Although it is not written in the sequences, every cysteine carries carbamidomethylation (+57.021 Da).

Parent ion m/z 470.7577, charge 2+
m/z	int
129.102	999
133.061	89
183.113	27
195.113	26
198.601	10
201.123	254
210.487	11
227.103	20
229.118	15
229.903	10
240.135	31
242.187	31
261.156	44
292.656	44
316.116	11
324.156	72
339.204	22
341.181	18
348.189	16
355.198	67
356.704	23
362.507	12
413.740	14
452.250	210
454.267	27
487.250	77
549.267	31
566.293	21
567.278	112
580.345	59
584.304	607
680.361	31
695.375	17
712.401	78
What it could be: {"DLKPPEKN": 0.99}
Elemental formula: C41H69N11O14; Error: -1.8 ppm; Bonds covered: 5 of 7
Peak labels: 133.061 -> y1, 195.113 -> internal PP, 201.123 -> a2, 227.103 -> internal PE, 229.118 -> b2, 242.187 -> internal LK, 261.156 -> y2, 292.656 -> y5++, 324.156 -> internal PPE, 339.204 -> b3-H2O, 348.189 -> y6-NH3++, 355.198 -> internal PEK, 356.704 -> y6++, 452.250 -> internal KPPE, 454.267 -> b4, 487.250 -> y4, 566.293 -> y5-H2O, 567.278 -> y5-NH3, 584.304 -> y5, 680.361 -> b6, 695.375 -> y6-NH3, 712.401 -> y6

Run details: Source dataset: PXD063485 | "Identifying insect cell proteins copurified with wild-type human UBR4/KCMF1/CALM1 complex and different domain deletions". The sample was sourced from Trichoplusia ni. The sample: strain: High Five cells; material: purified recombinant human UBR4/KCMF1/CALM1 complex with copurified insect proteins; extract: HisTrap affinity and size-exclusion purification. The sample was digested using Asp-N. The fragmentation method was HCD, and the measurements were made on Orbitrap Exploris 480.